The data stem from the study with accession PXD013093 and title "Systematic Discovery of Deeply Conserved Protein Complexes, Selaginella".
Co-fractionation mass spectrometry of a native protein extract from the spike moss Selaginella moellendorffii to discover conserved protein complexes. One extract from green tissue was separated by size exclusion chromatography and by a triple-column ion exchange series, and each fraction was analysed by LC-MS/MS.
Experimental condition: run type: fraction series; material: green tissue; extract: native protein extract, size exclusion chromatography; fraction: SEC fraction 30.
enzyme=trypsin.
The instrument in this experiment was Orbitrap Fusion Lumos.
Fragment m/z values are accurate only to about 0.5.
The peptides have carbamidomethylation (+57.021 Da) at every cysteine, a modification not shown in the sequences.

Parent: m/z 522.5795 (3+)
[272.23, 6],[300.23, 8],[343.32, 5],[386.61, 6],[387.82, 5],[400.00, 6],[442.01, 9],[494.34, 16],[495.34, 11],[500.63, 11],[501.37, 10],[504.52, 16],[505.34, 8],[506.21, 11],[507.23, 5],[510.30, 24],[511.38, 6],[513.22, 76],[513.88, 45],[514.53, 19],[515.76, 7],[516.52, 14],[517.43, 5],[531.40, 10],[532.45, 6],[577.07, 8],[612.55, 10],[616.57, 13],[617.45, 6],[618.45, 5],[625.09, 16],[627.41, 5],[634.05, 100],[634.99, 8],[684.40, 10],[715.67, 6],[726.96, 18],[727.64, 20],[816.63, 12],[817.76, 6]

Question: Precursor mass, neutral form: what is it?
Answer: By the relation M = (m/z − 1.00728) × 3, M is 1564.717 Da.

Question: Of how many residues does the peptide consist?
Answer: It contains 13 residues.

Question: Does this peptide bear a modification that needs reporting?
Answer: No, there is none to report.

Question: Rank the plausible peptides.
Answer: LWNTDHDPEDVPK (confidence 98%)

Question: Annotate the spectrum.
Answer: 272.23 -> a_2, 300.23 -> b_2, 343.32 -> y_3, 442.01 -> b_7^2, 577.07 -> y_10^2, 612.55 -> b_10^2, 634.05 -> y_11^2, 684.40 -> y_6, 726.96 -> y_12^2

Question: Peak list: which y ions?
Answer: y3, y6, y10, y11 and y12.

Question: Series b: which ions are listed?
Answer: b2, b7 and b10.